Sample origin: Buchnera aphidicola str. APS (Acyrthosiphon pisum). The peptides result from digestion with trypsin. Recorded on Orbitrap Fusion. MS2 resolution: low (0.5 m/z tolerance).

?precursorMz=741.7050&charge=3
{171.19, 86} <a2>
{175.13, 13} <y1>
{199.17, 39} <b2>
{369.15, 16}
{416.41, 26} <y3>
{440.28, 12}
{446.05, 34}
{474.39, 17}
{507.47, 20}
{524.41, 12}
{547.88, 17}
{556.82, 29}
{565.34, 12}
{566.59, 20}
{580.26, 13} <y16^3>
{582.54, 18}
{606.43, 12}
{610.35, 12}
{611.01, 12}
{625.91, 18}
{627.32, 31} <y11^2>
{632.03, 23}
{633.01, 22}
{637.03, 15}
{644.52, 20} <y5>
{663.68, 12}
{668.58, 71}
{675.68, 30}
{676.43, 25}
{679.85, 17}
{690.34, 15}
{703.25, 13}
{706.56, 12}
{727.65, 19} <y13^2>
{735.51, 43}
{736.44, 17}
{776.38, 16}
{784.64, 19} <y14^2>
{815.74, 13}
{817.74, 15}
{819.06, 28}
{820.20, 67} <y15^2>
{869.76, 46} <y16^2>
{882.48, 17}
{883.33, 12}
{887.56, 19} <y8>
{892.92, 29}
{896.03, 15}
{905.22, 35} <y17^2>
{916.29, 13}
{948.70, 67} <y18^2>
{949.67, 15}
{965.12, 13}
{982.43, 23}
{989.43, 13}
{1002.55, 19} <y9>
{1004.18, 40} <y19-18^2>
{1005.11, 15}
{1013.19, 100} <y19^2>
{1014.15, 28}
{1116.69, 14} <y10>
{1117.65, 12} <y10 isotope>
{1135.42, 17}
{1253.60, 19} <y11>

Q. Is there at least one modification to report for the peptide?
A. No modification to report.

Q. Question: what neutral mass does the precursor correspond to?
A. The calculation (m/z − 1.00728) × 3 returns 2222.093 Da.

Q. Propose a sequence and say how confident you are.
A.
  VVESAVANAEHNDGADIDKLR - confident

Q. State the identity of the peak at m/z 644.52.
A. The signal at m/z 644.52 is annotated y5: the last 5 residues (IDKLR), charge 1+.

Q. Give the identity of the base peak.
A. At m/z 1013.19: y19^2, corresponding to the last 19 residues (ESAVANAEHNDGADIDKLR), charge 2+.

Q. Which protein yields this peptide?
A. Large ribosomal subunit protein uL22 (rplV, P57586), residues 50 to 70.